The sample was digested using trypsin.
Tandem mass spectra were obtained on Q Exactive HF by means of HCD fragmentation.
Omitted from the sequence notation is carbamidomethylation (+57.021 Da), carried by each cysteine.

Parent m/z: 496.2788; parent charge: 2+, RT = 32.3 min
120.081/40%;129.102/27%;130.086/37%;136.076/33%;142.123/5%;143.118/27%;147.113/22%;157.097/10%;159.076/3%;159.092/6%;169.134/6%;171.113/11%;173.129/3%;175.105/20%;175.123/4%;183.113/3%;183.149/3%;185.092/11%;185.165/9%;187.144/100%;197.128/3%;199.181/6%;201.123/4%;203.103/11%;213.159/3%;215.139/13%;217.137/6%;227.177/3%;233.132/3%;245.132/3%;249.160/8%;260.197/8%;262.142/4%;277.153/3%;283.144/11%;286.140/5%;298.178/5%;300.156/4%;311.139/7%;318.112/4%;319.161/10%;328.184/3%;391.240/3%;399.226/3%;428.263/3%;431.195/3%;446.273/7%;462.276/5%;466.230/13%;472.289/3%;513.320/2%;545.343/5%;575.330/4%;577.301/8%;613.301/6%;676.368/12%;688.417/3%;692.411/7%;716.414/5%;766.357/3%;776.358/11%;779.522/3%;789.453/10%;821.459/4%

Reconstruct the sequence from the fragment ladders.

The precursor has m/z 496.2788 and charge 2+, which gives a neutral mass of 990.543 Da.

y series, read from the C-terminus, beginning at water plus a proton (19.018):
y1 147.113: +128.095 = K
y2 260.197: +113.084 = L/I
y3 391.240: +131.043 = M
y4 462.276: +71.036 = A
y5 577.301: +115.025 = D
y6 676.368: +99.067 = V
y7 789.453: +113.085 = L/I
Beyond the last y ion, up to the whole peptide (MH+): 202.10 = possibly A + M, or T + T

These steps get as far as <202.10>LVDAMLK, leaving the gaps open. Mass does not tell L from I, so L stands for either.

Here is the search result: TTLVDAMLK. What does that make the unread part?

TT accounts for the 202.10 gap (calc. 202.095).
Peptide mass: 990.542 Da (calculated).

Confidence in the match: 99%
Matched peaks:
130.086 y1-NH3
129.102 y1-H2O
147.113 y1
175.105 a2
676.368 y6
203.103 b2
185.092 b2-H2O
789.453 y7
260.197 y2
577.301 y5
286.140 internal VDA
462.276 y4
298.178 b3-H2O
318.112 internal DAM
399.226 internal LVDA
431.195 internal DAML
328.184 internal LVD
391.240 y3